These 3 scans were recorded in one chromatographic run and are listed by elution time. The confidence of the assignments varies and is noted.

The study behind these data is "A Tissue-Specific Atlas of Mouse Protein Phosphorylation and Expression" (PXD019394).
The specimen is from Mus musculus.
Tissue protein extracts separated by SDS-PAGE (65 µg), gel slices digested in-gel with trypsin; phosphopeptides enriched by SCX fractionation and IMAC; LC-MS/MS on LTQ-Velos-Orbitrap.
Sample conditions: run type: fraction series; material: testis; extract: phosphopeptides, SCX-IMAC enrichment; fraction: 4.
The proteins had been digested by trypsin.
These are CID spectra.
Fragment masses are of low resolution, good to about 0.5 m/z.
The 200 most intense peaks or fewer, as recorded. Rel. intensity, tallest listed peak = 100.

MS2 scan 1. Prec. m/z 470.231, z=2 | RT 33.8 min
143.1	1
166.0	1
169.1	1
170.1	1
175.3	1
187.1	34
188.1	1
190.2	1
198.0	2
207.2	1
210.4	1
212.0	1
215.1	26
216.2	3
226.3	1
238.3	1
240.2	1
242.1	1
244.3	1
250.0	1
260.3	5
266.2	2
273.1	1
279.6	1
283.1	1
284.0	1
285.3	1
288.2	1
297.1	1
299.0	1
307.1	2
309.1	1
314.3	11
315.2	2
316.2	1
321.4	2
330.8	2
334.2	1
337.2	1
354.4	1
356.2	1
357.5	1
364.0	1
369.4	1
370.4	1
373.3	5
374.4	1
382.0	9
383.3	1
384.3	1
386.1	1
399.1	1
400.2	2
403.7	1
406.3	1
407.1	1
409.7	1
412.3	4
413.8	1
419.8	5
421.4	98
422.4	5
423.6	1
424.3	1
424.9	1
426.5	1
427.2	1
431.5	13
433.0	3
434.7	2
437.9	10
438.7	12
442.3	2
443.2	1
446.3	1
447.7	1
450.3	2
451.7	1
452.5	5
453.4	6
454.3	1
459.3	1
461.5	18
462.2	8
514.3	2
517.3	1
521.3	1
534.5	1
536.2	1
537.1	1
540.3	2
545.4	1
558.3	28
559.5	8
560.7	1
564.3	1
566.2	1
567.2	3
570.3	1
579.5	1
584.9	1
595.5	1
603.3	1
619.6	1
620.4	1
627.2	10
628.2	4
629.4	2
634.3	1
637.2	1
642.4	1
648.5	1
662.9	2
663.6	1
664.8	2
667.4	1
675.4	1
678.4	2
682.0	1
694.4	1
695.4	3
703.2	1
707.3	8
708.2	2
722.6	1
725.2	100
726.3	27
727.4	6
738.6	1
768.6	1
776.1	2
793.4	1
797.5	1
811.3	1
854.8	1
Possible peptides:
* TLS[Phospho]PSNLK (95%)
Peak labels: 187.1 [a2] | 215.1 [b2] | 260.3 [y2] | 314.3 [y6-H3PO4(2+)] | 382.0 [b3] | 419.8 [y7(2+)] | 421.4 [prec-H3PO4(2+)] | 558.3 [y5] | 559.5 [y5 13C] | 627.2 [y6-H3PO4] | 628.2 [y6-H3PO4 13C] | 695.4 [b7-H3PO4] | 707.3 [y6-H2O] | 708.2 [y6-H2O 13C] | 725.2 [y6] | 726.3 [y6 13C]

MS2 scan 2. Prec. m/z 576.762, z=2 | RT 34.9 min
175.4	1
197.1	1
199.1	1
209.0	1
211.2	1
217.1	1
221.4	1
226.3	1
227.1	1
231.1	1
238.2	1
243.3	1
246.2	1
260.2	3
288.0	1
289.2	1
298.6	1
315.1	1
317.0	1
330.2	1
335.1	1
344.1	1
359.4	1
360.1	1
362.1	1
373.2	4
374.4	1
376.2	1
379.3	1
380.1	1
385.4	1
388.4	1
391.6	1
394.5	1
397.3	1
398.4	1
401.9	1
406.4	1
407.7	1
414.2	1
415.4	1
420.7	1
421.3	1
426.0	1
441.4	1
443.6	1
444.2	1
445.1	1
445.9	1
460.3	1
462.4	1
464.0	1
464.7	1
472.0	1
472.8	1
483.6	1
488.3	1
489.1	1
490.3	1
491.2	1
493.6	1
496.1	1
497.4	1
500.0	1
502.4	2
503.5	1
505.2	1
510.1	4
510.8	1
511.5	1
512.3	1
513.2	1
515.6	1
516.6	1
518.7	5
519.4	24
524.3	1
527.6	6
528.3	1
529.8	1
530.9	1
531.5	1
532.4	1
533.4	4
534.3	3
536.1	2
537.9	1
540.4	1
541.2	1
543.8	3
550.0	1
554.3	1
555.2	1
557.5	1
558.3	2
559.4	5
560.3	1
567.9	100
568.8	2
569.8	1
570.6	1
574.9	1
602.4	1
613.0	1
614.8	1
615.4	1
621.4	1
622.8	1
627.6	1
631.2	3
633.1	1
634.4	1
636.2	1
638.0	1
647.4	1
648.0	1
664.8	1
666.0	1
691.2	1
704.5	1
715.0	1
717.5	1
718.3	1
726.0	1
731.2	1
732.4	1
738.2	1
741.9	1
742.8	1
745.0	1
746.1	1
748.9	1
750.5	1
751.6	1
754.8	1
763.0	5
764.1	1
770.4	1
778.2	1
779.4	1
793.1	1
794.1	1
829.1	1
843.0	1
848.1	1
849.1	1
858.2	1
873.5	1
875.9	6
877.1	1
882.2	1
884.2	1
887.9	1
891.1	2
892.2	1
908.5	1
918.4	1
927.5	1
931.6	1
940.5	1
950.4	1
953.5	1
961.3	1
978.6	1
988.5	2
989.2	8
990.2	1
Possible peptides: none found

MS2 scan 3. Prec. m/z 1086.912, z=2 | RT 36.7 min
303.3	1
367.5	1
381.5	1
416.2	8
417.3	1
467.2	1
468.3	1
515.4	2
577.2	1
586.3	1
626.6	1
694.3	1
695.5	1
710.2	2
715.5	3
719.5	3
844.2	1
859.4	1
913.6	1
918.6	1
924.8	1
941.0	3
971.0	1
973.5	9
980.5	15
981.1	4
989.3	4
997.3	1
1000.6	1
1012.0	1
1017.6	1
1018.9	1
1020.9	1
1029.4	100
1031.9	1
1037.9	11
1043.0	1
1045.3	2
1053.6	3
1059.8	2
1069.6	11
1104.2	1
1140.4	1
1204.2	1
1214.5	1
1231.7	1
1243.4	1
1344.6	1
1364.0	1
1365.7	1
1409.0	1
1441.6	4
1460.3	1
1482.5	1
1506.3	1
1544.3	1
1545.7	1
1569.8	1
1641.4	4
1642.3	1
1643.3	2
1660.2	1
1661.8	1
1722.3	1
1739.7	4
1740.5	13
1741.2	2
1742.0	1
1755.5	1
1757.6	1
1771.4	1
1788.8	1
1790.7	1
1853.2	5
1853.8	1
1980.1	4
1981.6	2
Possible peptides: no reliable match